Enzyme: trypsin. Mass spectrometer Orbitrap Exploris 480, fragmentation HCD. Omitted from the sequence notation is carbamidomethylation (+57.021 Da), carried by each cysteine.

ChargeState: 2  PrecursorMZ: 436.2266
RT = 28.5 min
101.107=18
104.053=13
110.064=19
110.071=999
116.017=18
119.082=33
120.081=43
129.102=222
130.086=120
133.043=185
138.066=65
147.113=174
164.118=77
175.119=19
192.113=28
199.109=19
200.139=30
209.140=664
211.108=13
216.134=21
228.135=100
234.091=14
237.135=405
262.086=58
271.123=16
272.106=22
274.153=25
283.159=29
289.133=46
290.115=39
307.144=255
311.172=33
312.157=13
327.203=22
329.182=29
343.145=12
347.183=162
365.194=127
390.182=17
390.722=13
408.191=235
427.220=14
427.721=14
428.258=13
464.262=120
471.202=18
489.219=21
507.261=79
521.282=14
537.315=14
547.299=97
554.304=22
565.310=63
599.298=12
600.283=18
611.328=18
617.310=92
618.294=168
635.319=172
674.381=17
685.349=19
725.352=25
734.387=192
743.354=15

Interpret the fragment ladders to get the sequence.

The neutral mass of the precursor (m/z 436.2266, 2+) is 870.439 Da.

Reading the y ions from the C-terminus, with water plus a proton (19.018) as the start:
y1 147.113: +128.095 = K
y2 307.144: +160.031 = C(+57.02)
y3 408.191: +101.047 = T
y4 507.261: +99.070 = V
y5 635.319: +128.058 = Q
y6 734.387: +99.068 = V
Going from the last y ion to the whole peptide (MH+): 137.06 = H

We read the b series from the N-terminus, starting from a proton (1.007):
b2 237.135: +236.128 = a gap that fits H + V (order open)
b3 365.194: +128.059 = Q
b4 464.262: +99.068 = V
b5 565.310: +101.048 = T
Final b -> MH+ less water: 288.13 = a gap that fits C(+57.02) + K (order open)

So the match is HVQVTCK, and its mass works out to 870.438 Da.

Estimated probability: 0.99
Peak identities: 101.107 Imm-K, 110.071 Imm-H, 129.102 y1-H2O, 130.086 y1-NH3, 133.043 Imm-C(cam), 147.113 y1, 200.139 int(VQ-CO), 209.140 a2, 228.135 int(VQ), 234.091 int(TC-CO), 237.135 b2, 262.086 int(TC), 274.153 b5-H2O²⁺, 283.159 b5²⁺, 289.133 y2-H2O, 290.115 y2-NH3, 307.144 y2, 311.172 int(QVT-H2O), 327.203 int(VQV), 329.182 int(QVT), 347.183 b3-H2O, 365.194 b3, 390.182 y3-H2O, 408.191 y3, 427.220 precursor-H2O²⁺, 427.721 precursor-H2O²⁺ isotope, 464.262 b4, 507.261 y4, 537.315 a5, 547.299 b5-H2O, 565.310 b5, 617.310 y5-H2O, 618.294 y5-NH3, 635.319 y5, 734.387 y6